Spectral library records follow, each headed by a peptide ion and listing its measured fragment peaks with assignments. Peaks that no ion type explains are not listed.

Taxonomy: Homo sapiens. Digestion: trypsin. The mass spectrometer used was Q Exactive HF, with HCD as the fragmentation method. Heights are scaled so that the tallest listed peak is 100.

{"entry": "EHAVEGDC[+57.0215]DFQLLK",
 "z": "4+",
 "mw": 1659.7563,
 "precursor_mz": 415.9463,
 "mass": [120.081,129.102,130.086,133.043,143.118,147.113,171.113,249.098,260.197,267.108,276.065,320.135,338.145,373.280,419.204,437.215,484.313,501.338,566.254],
 "rel_int": [100,45,32,18,23,56,12,31,26,32,14,24,56,22,16,23,23,11,12],
 "ion": ["Imm-F","y1-18","y1-17","Imm-C(cam)","internal AV-28","y1","internal AV","b2-18","y2","b2","internal DC[+57.0215]","b3-18","b3","y3","b4-18","b4","y4-17","y4","b5"]}
Chance of being right: 99%

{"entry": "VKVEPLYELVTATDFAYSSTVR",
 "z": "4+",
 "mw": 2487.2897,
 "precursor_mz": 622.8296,
 "mass": [120.081,136.076,145.097,173.092,173.128,175.119,183.113,189.087,201.124,211.144,217.082,228.171,235.107,293.113,375.236,389.167,456.281,462.266,503.248,549.299,616.335,666.419,694.352,712.362,783.399,829.481,930.467,958.523,1045.492,1071.606,1146.545,1170.676],
 "rel_int": [58,100,15,20,7,20,8,9,12,8,8,9,7,9,12,9,12,40,10,93,7,16,8,84,38,13,19,37,15,23,12,10],
 "ion": ["Imm-F","Imm-Y","internal TA-28","internal TA","internal VT-28","y1","internal VT-18","internal ST","internal VT","b2-17","internal TD","b2","internal AY","internal YE","y3","internal TATD","b4","y4","internal EPLY","y5","internal PLYEL","b6","y6-18","y6","y7","b7","y8","b8","y9","b9","y10","b10"]}
Chance of being right: 99%